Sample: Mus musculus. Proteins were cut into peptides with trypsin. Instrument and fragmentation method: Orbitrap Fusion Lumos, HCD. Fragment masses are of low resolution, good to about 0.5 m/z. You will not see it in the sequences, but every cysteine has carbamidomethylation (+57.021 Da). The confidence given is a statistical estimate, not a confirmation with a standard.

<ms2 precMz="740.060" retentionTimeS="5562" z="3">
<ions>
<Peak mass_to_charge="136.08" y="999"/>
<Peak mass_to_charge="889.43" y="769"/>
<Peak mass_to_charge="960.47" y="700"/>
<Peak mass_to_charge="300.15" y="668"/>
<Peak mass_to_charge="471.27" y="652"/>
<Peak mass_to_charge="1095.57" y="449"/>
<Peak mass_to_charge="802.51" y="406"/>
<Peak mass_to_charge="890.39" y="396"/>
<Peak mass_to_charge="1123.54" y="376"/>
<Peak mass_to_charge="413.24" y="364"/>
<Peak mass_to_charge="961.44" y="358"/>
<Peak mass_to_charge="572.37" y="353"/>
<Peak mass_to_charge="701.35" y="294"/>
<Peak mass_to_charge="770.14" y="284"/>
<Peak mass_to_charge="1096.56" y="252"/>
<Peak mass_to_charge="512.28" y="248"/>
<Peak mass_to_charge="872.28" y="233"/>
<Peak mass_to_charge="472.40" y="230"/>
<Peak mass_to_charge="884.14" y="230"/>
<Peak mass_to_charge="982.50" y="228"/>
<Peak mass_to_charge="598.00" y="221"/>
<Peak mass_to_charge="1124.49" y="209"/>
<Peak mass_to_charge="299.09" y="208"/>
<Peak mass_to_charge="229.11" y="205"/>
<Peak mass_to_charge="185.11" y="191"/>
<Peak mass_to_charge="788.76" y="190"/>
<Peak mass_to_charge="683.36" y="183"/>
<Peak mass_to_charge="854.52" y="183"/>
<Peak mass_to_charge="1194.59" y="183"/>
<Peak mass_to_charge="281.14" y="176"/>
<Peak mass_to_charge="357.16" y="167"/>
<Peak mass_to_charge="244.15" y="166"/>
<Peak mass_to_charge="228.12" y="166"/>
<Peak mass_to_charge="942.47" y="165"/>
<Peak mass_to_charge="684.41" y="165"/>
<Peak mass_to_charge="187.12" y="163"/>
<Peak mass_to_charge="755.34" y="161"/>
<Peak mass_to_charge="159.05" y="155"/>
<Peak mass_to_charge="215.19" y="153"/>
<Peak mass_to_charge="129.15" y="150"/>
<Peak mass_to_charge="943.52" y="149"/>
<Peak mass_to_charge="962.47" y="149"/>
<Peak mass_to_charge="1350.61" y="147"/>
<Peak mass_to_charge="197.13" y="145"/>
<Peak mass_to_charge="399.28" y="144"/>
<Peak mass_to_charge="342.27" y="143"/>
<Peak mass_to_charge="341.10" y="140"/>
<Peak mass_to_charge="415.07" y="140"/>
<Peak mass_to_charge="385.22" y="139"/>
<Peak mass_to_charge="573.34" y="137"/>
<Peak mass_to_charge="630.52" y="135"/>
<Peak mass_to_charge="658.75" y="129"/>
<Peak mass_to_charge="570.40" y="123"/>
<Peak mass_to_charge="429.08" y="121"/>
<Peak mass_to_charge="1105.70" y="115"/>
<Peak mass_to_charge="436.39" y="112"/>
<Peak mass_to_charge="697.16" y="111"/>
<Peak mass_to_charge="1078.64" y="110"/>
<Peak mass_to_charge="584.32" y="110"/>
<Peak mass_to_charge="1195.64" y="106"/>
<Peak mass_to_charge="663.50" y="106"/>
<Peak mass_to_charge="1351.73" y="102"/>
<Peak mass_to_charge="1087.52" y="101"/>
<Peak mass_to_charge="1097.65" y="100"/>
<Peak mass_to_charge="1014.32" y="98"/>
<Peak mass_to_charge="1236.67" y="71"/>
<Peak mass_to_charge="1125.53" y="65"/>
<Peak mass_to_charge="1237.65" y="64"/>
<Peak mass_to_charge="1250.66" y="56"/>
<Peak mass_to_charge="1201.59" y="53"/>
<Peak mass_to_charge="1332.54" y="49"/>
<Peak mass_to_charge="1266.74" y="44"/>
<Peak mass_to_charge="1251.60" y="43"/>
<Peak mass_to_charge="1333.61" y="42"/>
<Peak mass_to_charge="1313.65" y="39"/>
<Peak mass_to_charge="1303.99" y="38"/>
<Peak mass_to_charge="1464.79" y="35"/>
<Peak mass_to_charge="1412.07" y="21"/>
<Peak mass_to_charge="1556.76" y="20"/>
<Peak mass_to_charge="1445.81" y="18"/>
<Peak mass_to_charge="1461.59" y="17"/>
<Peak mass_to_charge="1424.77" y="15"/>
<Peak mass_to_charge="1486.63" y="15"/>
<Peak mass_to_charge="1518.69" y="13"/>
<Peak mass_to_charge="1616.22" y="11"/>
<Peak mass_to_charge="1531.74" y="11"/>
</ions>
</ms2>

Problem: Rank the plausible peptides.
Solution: ADLLVNEINLYASTETPNLK (0.99)

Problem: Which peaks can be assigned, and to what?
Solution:
mz,ion
471.27,y4
572.37,y5 +T
701.35,y6 +E
802.51,y7 +T
889.43,y8 +S
960.47,y9 +A
1123.54,y10 +Y
1236.67,y11 +L
1350.61,y12 +N
187.12,b2 +AD
300.15,b3 +L
413.24,b4 +L
512.28,b5 +V
755.34,b7 +NE
982.50,b9 +IN
1095.57,b10 +L
129.15,y1-H2O
357.16,y3-NH3
683.36,y6-H2O
942.47,y9-H2O
159.05,a2
385.22,a4
136.08,immonium Y
472.40,y4+i
573.34,y5+i
890.39,y8+i
961.44,y9+i
1096.56,b10+i
1124.49,y10+i
1237.65,y11+i
1351.73,y12+i